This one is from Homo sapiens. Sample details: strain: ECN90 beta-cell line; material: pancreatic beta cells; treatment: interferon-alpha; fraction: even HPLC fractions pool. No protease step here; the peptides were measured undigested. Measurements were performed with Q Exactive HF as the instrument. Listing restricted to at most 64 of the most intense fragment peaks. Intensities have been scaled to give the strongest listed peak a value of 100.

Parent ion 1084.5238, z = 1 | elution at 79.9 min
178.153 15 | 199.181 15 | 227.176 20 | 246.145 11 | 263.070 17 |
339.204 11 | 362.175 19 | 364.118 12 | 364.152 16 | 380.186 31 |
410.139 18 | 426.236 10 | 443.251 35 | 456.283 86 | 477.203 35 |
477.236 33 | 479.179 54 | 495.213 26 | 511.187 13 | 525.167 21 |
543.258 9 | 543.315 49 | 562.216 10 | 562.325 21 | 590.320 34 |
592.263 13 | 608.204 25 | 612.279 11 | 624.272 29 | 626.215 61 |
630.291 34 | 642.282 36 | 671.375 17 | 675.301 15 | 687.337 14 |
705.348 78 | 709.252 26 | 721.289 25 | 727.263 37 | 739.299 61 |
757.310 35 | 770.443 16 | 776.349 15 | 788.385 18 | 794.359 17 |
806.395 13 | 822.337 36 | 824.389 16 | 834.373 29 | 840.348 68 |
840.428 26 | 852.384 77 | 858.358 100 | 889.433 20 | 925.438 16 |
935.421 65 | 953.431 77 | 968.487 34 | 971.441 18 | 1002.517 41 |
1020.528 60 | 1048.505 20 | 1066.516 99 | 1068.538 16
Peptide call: IITDFDM[+15.9949]TL
Estimated probability: 99%
Backbone bonds with an ion: 8 of 8
Protein match: Cytosolic 5'-nucleotidase 3A (NT5C3A, Q9H0P0)
Protein positions: 85-93
Taxon: Homo sapiens
Stretches of unproven order: none
Fragment assignments:
y7	858.358
precursor-H2O	1066.516
b6	705.348
b7	852.384
b8	953.431
y7-H2O	840.348
b8-H2O	935.421
y6-H2O	739.299
precursor-CH4SO	1020.528
internal TDFD	479.179
y5	642.282
y6	757.310
y4-H2O	477.203
b4	443.251
b5	590.320
internal ITDF	477.236
y3	380.186
y5-H2O	624.272
b7-H2O	834.373
y4	495.213
a5	562.325
internal DFDM[+15.9949]	525.167
b8-CH4SO	889.433
b2	227.176
y3-H2O	362.175
internal FDM[+15.9949]	410.139
b7-CH4SO	788.385
y8	971.441
y7-CH4SO	794.359
internal DM[+15.9949]	263.070
a8	925.438
internal TDF	364.152
a7	824.389
a2	199.181
b6-H2O	687.337
internal FDM[+15.9949]T	511.187
internal DM[+15.9949]T	364.118